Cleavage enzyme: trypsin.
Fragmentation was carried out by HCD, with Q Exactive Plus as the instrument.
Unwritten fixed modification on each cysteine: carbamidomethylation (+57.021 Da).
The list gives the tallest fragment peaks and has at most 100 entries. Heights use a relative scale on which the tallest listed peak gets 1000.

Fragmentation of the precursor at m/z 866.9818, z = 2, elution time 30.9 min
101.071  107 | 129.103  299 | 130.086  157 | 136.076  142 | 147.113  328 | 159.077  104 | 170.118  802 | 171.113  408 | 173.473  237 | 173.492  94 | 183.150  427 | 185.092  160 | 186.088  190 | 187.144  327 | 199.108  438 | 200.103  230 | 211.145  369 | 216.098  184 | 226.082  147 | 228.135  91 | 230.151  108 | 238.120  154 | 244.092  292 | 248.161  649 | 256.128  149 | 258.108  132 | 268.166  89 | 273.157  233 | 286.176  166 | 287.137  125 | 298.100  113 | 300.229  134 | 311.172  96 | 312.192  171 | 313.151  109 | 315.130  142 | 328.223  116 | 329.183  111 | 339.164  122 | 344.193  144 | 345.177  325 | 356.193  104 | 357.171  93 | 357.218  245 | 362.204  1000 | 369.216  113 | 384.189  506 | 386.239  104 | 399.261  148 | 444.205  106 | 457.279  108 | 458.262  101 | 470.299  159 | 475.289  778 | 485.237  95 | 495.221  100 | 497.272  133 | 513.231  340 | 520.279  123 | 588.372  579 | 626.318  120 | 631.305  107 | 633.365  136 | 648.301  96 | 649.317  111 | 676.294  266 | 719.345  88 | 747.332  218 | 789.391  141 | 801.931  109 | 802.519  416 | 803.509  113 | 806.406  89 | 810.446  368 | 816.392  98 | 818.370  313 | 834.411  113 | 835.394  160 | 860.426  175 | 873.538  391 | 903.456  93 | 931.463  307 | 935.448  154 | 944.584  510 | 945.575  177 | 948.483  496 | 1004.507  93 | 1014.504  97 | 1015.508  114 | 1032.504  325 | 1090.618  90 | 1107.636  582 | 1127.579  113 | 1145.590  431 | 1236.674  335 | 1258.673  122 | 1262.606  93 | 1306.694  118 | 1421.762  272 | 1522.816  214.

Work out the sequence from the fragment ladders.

The precursor is at m/z 866.9818, its charge is 2+, and its neutral mass is 1731.949 Da.

In the y series, reading runs from the C-terminus and begins at water plus a proton (19.018):
y1 147.113: +128.095 = K
y2 248.161: +101.048 = T
y3 362.204: +114.043 = N
y4 475.289: +113.085 = L/I
y5 588.372: +113.083 = L/I
y? 802.519: +214.147 = a gap that could be L/I + T
y? 873.538: +71.019 = A
y? 944.584: +71.046 = A
y? 1107.636: +163.052 = Y
y? 1236.674: +129.038 = E
y? 1421.762: +185.088 = a gap that could be A + N, or G + Q
y? 1522.816: +101.054 = T
MH+ - last y ion: 210.14 = a gap that could be L/I + P

Series: b; read from: N-terminus; start: a proton (1.007):
b2 211.145: +210.138 = a gap that could be L/I + P
b3 312.192: +101.047 = T
b4 369.216: +57.024 = G
b5 497.272: +128.056 = Q
b6 626.318: +129.046 = E
b7 789.391: +163.073 = Y
b8 860.426: +71.035 = A
b9 931.463: +71.037 = A
b? 1145.590: +214.127 = a gap that could be L/I + T
b? 1258.673: +113.083 = L/I

These steps get as far as (210.138 Da)TGQEYAA(214.127 Da)LLNTK, leaving the gaps open. Each L may be isoleucine.

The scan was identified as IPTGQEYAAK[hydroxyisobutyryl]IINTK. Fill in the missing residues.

210.138 Da is IP, whose residues add up to 210.137.
214.127 Da is K[hydroxyisobutyryl], whose residues add up to 214.132.
Calculated mass 1731.941 Da; observed 1731.949 Da.

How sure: strong, 90%
Identified fragments:
imm. Q	101.071
y1-H2O	129.103
y1-NH3	130.086
imm. Y	136.076
y1	147.113
internal TG	159.077
internal PT-CO	171.113
a2	183.150
internal GQ	186.088
internal PT	199.108
b2	211.145
internal NT	216.098
internal IN	228.135
y2-H2O	230.151
internal PTG-H2O	238.120
y2	248.161
internal PTG	256.128
internal QE	258.108
internal AK[hydroxyisobutyryl]	286.176
internal TGQ	287.137
internal K[hydroxyisobutyryl]I-CO	300.229
internal INT-H2O	311.172
b3	312.192
internal GQE	315.130
internal K[hydroxyisobutyryl]I	328.223
internal INT	329.183
y3-H2O	344.193
y3-NH3	345.177
y3	362.204
b4	369.216
internal PTGQ	384.189
internal AK[hydroxyisobutyryl]I	399.261
y4-H2O	457.279
y4-NH3	458.262
internal AAK[hydroxyisobutyryl]I	470.299
y4	475.289
b5	497.272
internal PTGQE	513.231
internal YAAK[hydroxyisobutyryl]	520.279
y5	588.372
b6	626.318
internal PTGQEY	676.294
b7	789.391
y14-NH3 2+	801.931
y6	802.519
y14 2+	810.446
b8	860.426
y7	873.538
a9	903.456
b9	931.463
y8	944.584
y9-NH3	1090.618
y9	1107.636
b10-H2O	1127.579
b10	1145.590
y10	1236.674
b11	1258.673
y12	1421.762
y13	1522.816